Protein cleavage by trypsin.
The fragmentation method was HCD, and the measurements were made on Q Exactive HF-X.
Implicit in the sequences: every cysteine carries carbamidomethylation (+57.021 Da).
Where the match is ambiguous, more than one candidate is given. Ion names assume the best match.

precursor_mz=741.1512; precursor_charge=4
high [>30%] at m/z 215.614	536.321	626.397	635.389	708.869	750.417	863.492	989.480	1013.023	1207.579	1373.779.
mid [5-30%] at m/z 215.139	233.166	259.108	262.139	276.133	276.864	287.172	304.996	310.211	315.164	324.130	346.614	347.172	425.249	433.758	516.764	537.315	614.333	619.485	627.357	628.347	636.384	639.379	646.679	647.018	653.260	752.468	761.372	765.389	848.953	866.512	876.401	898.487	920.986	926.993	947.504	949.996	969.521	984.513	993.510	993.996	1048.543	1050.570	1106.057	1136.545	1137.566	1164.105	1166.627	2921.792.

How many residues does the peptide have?
It has 28 residues.

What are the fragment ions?
| m/z | ion |
|---|---|
| 536.321 | y4 |
| 635.389 | y5 +V |
| 750.417 | y6 +D |
| 863.492 | y7 +L |
| 1373.779 | y12 |
| 848.953 | y15++ +GEH |
| 898.487 | y16++ +V |
| 926.993 | y17++ +G |
| 984.513 | y18++ +D |
| 1013.023 | y19++ +G |
| 1048.543 | y20++ +A |
| 315.164 | b3 +NSL |
| 639.379 | b6 +KPV |
| 752.468 | b7 +I |
| 866.512 | b8 +N |
| 433.758 | b8++ |
| 1166.627 | b12 |
| 993.510 | b20++ |
| 1164.105 | b23++ +LLD |
| 425.249 | b4-H2O |
| 287.172 | a3 |
| 215.139 | internal-TI |
| 310.211 | internal-PVI |
| 324.130 | internal-GEH |

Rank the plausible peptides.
{"NSLKPVINAGDGVGEHPTQALLDVFTIR": "99%"}

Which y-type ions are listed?
y4, y5, y6, y7, y12, y15, y16, y17, y18, y19 and y20.

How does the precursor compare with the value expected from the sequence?
A theoretical m/z of 741.1503 puts the error at +1.3 ppm.

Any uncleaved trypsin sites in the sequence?
No missed cleavages.

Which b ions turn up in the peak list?
b3, b6, b7, b8, b12, b20 and b23.